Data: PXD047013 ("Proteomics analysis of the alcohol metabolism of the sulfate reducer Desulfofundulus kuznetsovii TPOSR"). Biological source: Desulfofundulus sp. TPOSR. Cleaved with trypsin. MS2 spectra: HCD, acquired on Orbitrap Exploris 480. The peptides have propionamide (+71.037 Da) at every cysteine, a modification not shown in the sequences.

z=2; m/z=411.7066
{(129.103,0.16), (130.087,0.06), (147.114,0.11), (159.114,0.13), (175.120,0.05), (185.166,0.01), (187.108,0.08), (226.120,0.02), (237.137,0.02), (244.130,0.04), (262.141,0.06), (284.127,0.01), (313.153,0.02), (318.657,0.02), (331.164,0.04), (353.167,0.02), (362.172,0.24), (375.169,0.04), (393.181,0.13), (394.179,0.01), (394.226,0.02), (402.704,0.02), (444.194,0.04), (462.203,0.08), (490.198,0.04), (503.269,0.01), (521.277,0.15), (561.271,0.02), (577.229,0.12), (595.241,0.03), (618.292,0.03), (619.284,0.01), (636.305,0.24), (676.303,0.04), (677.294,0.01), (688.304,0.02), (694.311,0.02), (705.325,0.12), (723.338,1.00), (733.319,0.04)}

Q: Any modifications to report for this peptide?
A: None to report.

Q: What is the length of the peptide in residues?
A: Length: 7 residues.

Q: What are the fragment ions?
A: 147.114 = y1, 262.141 = y2, 393.181 = y3, 521.277 = y4, 636.305 = y5, 318.657 = y5++, 723.338 = y6, 362.172 = y6++, 187.108 = b2, 561.271 = b5, 676.303 = b6, 129.103 = y1-H2O, 130.087 = y1-NH3, 244.130 = y2-H2O, 375.169 = y3-H2O, 503.269 = y4-H2O, 618.292 = y5-H2O, 619.284 = y5-NH3, 705.325 = y6-H2O, 353.167 = y6-H2O++, 284.127 = b3-H2O, 159.114 = a2, 402.704 = prec-H2O++, 313.153 = internal-SDK-H2O, 331.164 = internal-SDK, 462.203 = internal-SDKM, 490.198 = internal-DKMD

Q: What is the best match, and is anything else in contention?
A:
#1 VSDKMDK [high]

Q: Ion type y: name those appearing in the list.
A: y1, y2, y3, y4, y5 and y6.